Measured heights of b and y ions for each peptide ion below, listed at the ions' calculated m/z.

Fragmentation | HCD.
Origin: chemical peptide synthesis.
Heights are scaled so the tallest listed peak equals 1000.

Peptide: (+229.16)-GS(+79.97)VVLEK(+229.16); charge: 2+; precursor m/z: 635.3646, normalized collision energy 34
287.192   330 b1
376.276   1000 y1
454.190   220 b2
505.318   390 y2
618.402   590 y3
652.327   260 b4
717.471   450 y4
765.411   80 b5
816.539   400 y5
894.453   160 b6

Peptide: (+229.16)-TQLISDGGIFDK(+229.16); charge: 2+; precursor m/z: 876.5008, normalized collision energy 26
331.218   170 b1
376.276   1000 y1
459.276   190 b2
491.303   110 y2
572.361   310 b3
638.371   150 y3
685.445   440 b4
711.396   20 y11++
751.455   30 y4
772.477   110 b5
808.477   50 y5
865.498   710 y6
887.504   670 b6
944.525   40 b7
980.525   90 y7
1001.547   40 b8
1067.557   280 y8
1114.631   80 b9
1180.641   130 y9
1261.699   40 b10
1293.725   60 y10
1376.726   310 b11
1421.784   50 y11

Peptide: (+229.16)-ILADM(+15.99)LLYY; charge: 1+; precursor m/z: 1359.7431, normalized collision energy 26
343.254   100 b1
456.338   140 b2
527.375   140 b3
642.402   520 b4
789.438   210 b5
902.522   480 b6
1015.606   1000 b7
1017.496   20 y8
1178.669   790 b8

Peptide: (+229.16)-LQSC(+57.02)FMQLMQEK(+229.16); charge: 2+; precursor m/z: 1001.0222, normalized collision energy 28
343.254   610 b1
376.276   1000 y1
471.313   400 b2
505.318   300 y2
558.345   280 b3
633.377   360 y3
718.376   180 b4
764.417   510 y4
865.444   210 b5
877.501   450 y5
996.484   210 b6
1005.560   210 y6
1124.543   340 b7
1136.600   150 y7
1237.627   280 b8
1283.669   180 y8
1368.668   240 b9
1658.790   200 y11

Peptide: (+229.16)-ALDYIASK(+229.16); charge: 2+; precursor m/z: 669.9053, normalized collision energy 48
301.207   690 b1
376.276   170 y1
414.291   170 b2
463.308   190 y2
529.318   1000 b3
534.345   170 y3
647.429   50 y4
692.382   210 b4
805.466   60 b5
810.492   40 y5
876.503   20 b6
925.519   10 y6

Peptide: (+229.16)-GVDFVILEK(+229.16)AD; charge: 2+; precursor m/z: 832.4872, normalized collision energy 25
287.192   50 b1
386.260   180 b2
501.287   970 b3
562.340   240 y3
648.355   110 b4
691.382   150 y4
730.450   540 b9++
747.424   270 b5
765.968   1000 b10++
804.466   260 y5
860.508   190 b6
917.551   170 y6
973.592   90 b7
1016.619   60 y7
1102.635   130 b8
1163.687   460 y8

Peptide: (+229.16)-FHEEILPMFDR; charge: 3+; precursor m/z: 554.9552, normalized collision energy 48
175.119   650 y1
257.652   660 b2++
290.146   70 y2
322.174   700 b3++
333.157   30 y5++
377.239   930 b1
386.695   460 b4++
437.214   150 y3
443.237   10 b5++
514.298   1000 b2
568.255   200 y4
643.340   350 b3
665.308   420 y5
772.383   270 b4
778.392   50 y6
885.467   10 b5
891.476   20 y7

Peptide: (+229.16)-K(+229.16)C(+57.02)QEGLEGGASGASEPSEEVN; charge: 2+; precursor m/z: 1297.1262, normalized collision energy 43
133.061   398 y1
232.129   193 y2
587.428   1000 b1
674.299   145 y6
744.898   675 b10++
747.459   241 b2
788.414   458 b11++
816.924   686 b12++
852.443   265 b13++
875.517   386 b3
895.959   132 b14++
960.480   108 b15++
1004.560   518 b4
1061.581   530 b5
1174.665   301 b6
1303.708   349 b7
1360.729   132 b8
1417.751   181 b9
1488.788   72 b10
1575.820   36 b11
1632.842   60 b12

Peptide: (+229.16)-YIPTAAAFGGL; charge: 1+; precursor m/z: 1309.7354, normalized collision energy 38
246.145   10 y3
393.234   1000 b1
506.318   520 b2
603.370   20 b3
704.418   90 b4
775.455   100 b5
846.492   80 b6
917.529   40 b7

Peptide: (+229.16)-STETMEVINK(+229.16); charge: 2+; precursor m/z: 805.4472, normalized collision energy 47
317.202   770 b1
376.276   560 y1
418.250   360 b2
490.319   400 y2
547.292   1000 b3
603.403   170 y3
647.350   50 y9++
648.340   870 b4
702.471   40 y4
779.381   520 b5
908.423   610 b6
1007.492   60 b7

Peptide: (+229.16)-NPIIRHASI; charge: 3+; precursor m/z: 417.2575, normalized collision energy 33
110.071   220 imm(H)
132.102   210 y1
219.134   200 y2
344.213   1000 b1
412.271   420 b5++
427.230   30 y4
441.266   90 b2
480.801   820 b6++
516.319   340 b7++
554.350   120 b3
559.835   380 b8++
583.331   160 y5
667.434   60 b4
696.415   360 y6
809.499   20 y7
823.535   50 b5

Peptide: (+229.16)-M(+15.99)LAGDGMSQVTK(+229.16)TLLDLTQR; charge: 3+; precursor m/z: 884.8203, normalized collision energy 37
175.119   300 y1
303.178   60 y2
377.206   150 b1
404.225   80 y3
490.290   60 b2
517.309   1000 y4
561.327   50 b3
618.348   30 b4
632.336   100 y5
658.909   70 y9++
709.432   140 y10++
733.375   100 b5
745.420   80 y6
758.967   80 y11++
790.397   60 b6
822.996   50 y12++
847.455   50 b12++
858.504   180 y7
866.512   180 y13++
897.978   40 b13++
921.437   30 b7
959.552   120 y8
960.543   480 y15++
1018.056   30 y16++
1046.567   140 y17++
1068.576   120 b16++
1082.086   120 y18++
1136.528   30 b9
1138.628   120 y19++
1316.810   40 y9
1417.858   40 y10